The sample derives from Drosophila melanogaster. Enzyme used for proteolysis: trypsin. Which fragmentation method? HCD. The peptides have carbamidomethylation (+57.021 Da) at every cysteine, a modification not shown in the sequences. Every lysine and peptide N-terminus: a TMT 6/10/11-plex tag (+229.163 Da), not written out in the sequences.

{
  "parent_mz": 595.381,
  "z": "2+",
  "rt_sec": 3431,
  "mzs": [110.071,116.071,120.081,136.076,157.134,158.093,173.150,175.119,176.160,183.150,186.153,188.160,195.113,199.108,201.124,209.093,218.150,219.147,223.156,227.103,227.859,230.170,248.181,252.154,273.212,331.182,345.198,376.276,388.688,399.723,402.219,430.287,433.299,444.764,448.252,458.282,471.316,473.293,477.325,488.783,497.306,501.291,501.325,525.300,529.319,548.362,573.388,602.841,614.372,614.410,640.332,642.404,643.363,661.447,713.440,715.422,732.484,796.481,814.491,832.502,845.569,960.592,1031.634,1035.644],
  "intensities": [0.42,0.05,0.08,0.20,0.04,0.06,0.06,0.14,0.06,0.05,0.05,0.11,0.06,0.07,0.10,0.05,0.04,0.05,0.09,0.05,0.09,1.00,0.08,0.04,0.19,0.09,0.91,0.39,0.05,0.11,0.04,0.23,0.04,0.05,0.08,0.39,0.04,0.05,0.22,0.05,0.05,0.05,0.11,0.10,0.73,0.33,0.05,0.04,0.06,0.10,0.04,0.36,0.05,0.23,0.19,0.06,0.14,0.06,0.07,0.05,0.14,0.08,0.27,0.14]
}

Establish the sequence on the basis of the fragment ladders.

The neutral mass is 1188.747 Da for the 2+ precursor at m/z 595.381.

y series, C-terminal end first, starting from the mass of water plus a proton (19.018):
y1 376.276: +357.258 = K(+229.16)
y2 477.325: +101.049 = T
y3 548.362: +71.037 = A
y4 661.447: +113.085 = L/I
y5 732.484: +71.037 = A
y6 845.569: +113.085 = L/I
Last y ion to whole peptide (MH+): 344.19 = D with the terminal +229.16

b ions read from the N-terminal end; the starting point is a proton (1.007):
b1 345.198: +344.191 = D with the terminal +229.16
b2 458.282: +113.084 = L/I
b3 529.319: +71.037 = A
b4 642.404: +113.085 = L/I
b5 713.440: +71.036 = A
b6 814.491: +101.051 = T
Step from the final b ion to the whole peptide (MH+ - H2O): 357.25 = K(+229.16)

Peptide match DIAIATK; calc. mass 1188.748 Da. The mass differences alone cannot distinguish L from I.

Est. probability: 0.99
Fragment matches: 230.170 is cleaved tag; 345.198 is b1; 529.319 is b3; 376.276 is y1; 458.282 is b2; 642.404 is b4; 548.362 is y3; 661.447 is y4; 430.287 is a2; 477.325 is y2; 713.440 is b5; 732.484 is y5; 845.569 is y6; 501.325 is a3; 614.410 is a4; 814.491 is b6; 796.481 is b6-H2O